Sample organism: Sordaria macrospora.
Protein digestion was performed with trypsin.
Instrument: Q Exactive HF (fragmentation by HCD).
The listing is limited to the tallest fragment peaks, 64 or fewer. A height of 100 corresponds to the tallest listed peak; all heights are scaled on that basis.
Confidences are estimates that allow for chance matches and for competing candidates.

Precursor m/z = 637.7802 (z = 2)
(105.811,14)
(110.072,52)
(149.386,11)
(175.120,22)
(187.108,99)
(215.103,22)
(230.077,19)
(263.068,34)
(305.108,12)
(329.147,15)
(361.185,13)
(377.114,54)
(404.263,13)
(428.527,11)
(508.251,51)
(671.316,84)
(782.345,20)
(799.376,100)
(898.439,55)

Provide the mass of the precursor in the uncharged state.
Multiplying (m/z − 1.00728) by 2 gives a neutral mass of 1273.546 Da.

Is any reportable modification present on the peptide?
Modified: yes (oxidation on M3).

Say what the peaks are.
175.120 y1
361.185 y3
508.251 y4
671.316 y5
799.376 y6
898.439 y7
230.077 b2
377.114 b3
782.345 y6-NH3
263.068 internal DM(ox)

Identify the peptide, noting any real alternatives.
{"NDM(ox)VQYFGER": "99%"}

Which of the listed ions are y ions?
y1, y3, y4, y5, y6 and y7.

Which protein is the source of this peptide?
5-methyltetrahydropteroyltriglutamate--homocysteine S-methyltransferase (SMACR_05345, A0A8S8ZWH3), residues 498 to 507.

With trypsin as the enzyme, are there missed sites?
There are none.

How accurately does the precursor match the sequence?
+4.8 ppm, based on a calculated m/z of 637.7771.